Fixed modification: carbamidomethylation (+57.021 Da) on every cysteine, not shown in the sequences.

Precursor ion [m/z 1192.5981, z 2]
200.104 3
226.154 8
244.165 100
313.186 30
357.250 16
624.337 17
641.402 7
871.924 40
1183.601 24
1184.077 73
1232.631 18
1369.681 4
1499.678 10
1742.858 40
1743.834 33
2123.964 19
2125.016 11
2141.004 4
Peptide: QAILTDPEFHGGSFQDQGVIPK
Confidence: 90%
Mods: none
Molecular formula: C107H162N28O34
Theoretical neutral mass: 2383.1808 Da
Precursor error: +0.3 ppm
Explained intensity: 88%
Bonds covered: 8 of 21
Source protein: Homoserine O-succinyltransferase (metXS, Q88CT3)
Position in protein: 199-220
Organism: Pseudomonas putida
Observed mass: 2383.182 Da
Residues the ladder does not order: Q1-A2, L4-D6, P7-F9, G11-D16, Q17-V19, P21-K22
Annotated peaks: 244.165 y2 +PK; 357.250 y3 +I; 641.402 y6 +QGV; 1232.631 y12; 1369.681 y13 +H; 1742.858 y16 +PEF; 871.924 y16++; 200.104 b2 +QA; 313.186 b3 +I; 2141.004 b20; 226.154 y2-H2O; 624.337 b6-H2O; 2123.964 b20-NH3; 1183.601 parent-H2O++; 1184.077 parent-NH3++

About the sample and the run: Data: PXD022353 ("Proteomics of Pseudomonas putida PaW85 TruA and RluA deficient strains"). The sample was taken from Pseudomonas putida KT2440. Experimental condition: strain: PaW85 (KT2440 isogenic); material: whole cells; genotype: rluA deletion; medium: M9 glucose + casamino acids; time: mid-log phase. Digestion enzyme: trypsin. Instrument of acquisition: LTQ Orbitrap XL.